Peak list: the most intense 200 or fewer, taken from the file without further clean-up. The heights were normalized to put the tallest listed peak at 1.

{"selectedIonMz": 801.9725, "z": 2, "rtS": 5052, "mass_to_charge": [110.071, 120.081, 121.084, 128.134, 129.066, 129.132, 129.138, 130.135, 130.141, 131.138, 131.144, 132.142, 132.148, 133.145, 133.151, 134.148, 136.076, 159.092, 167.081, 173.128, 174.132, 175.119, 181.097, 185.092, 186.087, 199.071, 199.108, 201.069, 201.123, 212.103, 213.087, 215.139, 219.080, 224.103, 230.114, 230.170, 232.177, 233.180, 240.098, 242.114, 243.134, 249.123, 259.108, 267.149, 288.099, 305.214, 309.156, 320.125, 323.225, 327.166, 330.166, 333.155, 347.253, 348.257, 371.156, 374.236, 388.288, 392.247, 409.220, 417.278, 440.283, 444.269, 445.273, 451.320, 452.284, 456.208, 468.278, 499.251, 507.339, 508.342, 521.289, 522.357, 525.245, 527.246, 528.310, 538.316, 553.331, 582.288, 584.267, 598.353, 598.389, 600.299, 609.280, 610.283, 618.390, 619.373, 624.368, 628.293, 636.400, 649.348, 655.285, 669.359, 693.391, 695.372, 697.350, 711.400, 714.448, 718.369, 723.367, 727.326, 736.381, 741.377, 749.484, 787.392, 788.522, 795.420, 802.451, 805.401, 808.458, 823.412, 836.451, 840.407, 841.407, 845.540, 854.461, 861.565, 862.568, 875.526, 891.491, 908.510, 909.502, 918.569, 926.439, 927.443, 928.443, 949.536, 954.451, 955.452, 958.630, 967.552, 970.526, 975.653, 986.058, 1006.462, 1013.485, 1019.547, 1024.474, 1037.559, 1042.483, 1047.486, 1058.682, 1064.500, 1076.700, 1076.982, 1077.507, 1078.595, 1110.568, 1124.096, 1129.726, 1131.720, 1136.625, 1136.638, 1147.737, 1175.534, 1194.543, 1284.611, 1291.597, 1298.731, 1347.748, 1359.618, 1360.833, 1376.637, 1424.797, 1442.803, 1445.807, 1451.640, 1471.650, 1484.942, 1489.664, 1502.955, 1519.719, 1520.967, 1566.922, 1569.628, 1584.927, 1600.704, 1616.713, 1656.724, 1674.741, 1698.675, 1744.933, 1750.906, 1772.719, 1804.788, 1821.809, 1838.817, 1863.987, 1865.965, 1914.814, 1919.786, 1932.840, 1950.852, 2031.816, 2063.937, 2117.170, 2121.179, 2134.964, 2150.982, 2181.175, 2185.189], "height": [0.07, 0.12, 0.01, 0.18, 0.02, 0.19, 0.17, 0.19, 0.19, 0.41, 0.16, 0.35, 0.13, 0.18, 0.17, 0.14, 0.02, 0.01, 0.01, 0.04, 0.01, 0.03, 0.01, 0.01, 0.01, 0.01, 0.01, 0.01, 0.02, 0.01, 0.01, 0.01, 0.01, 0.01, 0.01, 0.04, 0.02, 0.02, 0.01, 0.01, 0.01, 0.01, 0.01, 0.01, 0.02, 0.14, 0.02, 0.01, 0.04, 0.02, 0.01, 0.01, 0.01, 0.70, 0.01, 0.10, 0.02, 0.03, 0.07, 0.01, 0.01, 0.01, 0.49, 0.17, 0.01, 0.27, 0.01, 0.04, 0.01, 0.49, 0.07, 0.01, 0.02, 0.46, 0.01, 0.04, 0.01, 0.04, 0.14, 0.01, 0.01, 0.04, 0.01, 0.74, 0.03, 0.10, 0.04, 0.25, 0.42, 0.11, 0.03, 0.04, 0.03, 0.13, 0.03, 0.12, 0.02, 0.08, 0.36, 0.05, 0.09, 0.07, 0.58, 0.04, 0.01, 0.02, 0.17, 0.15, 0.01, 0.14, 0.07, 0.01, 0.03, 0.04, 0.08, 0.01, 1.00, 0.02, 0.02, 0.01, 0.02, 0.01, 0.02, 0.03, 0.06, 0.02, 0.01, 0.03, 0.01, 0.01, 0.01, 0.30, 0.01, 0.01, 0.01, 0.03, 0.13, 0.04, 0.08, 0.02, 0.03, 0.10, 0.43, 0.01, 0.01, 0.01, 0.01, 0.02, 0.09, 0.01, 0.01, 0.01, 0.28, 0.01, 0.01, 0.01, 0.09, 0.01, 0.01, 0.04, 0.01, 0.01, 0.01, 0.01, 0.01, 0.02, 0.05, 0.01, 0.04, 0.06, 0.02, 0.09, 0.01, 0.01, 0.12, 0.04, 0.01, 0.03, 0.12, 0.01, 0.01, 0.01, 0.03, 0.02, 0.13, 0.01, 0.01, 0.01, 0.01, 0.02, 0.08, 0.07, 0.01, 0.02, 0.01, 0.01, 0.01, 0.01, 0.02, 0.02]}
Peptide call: (+304.21)-C(+47.98)ATILLQGK(+304.21)
ID confidence: probable
Modifications: a TMTpro tag on the N-terminus, trioxidation on C1 and a TMTpro tag on K9 | Calculated monoisotopic mass: 1601.9308 Da | Error: -0.2 ppm | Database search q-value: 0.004 | Protein match: Sodium/potassium-transporting ATPase subunit alpha-3 (Atp1a3, P06687) | Organism: Rattus norvegicus
Ions assigned: tag reporter (128.13), tag reporter (129.13), tag reporter (129.14), tag reporter (130.14), tag reporter (130.14), tag reporter (131.14), tag reporter (131.14), tag reporter (132.14), tag reporter (132.15), tag reporter (133.15), tag reporter (133.15), tag reporter (134.15), int. QG (186.09), int. TI (215.14), tag ion (305.21), y1 (451.32), b1 (456.21), a2 (499.25), y2 (508.34), b2 (527.25), a3 (600.30), b3-18 (610.28), y3-18 (618.39), y3-17 (619.37), b3 (628.29), y3 (636.40), b4-18 (723.37), b4 (741.38), y4 (749.48), b5-18 (836.45), y5-17 (845.54), b5 (854.46), y5 (862.57), b6-18 (949.54), y6-17 (958.63), b6 (967.55), y6 (975.65), y7-18 (1058.68), y7 (1076.70), y8-18 (1129.73), y8 (1147.74)

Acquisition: Sample origin: Rattus norvegicus. Sample details: material: hippocampus; time: aged (70 weeks old at start); tmt mix: ethanol gavage and water gavage rats; fraction: 10. Digestion enzyme: trypsin. Source instrument: Q Exactive HF.